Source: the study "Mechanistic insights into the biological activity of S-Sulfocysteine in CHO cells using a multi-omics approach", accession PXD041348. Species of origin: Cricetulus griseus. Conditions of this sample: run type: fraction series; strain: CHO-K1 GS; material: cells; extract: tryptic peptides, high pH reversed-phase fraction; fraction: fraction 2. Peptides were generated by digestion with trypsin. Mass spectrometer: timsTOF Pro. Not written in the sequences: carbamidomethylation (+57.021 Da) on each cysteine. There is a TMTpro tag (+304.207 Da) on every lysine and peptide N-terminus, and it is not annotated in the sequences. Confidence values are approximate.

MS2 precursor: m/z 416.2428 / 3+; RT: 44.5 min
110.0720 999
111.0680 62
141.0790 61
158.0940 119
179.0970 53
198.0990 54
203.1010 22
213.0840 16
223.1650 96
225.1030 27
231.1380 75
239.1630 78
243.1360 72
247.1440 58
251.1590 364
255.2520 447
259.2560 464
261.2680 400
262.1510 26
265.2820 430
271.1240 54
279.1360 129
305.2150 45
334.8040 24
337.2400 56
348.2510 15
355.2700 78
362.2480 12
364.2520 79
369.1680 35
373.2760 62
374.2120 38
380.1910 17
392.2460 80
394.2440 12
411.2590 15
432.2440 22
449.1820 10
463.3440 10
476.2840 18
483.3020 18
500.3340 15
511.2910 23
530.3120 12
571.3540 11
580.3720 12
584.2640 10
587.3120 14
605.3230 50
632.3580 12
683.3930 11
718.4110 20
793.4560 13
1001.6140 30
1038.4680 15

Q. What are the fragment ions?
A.
262.15	y2
476.28	y4
605.32	y5
718.41	y6
392.25	b1
158.09	y1-17
587.31	y5-18
511.29	b2-18
364.25	a1
380.19	int(HLE)
110.07	imm H
305.22	cleaved tag

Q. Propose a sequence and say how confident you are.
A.
* SHLETLSR (high, 98%)

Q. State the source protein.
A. M-phase phosphoprotein 8 (I79_008513, G3HDG7), residues 724 to 731; it is shared, with other genes numbering 1.

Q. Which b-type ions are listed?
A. b1.